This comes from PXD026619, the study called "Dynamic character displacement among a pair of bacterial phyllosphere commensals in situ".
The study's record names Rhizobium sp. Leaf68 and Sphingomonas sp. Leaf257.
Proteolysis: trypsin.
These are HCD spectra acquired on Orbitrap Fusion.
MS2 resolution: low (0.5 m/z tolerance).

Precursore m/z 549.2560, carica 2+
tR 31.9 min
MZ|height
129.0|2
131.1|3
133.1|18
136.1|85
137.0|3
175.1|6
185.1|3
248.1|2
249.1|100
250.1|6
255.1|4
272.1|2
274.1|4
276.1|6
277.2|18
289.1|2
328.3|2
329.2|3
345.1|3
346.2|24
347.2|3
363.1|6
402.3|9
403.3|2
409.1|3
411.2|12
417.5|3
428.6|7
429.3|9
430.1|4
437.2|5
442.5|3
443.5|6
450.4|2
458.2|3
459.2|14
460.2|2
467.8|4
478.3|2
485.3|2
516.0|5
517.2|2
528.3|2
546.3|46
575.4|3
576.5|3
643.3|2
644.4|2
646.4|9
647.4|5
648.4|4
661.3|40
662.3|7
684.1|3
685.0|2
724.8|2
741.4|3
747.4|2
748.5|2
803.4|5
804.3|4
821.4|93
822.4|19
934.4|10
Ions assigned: 175.1 is y(1), 289.1 is y(2), 346.2 is y(3), 459.2 is y(4), 546.3 is y(5), 661.3 is y(6), 821.4 is y(7), 411.2 is y(7) 2+, 934.4 is y(8), 277.2 is b(2), 437.2 is b(3), 272.1 is y(2)-NH3, 328.3 is y(3)-H2O, 329.2 is y(3)-NH3, 528.3 is y(5)-H2O, 643.3 is y(6)-H2O, 644.4 is y(6)-NH3, 803.4 is y(7)-H2O, 402.3 is y(7)-H2O 2+, 249.1 is a(2), 460.2 is y(4) 13C, 662.3 is y(6) 13C, 822.4 is y(7) 13C
Top candidate: YLC(cam)DSIGNR (99%)
PTMs: carbamidomethylation on C3
Cleavages seen: 8 of 8
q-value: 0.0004
Observed mass: 1096.497 Da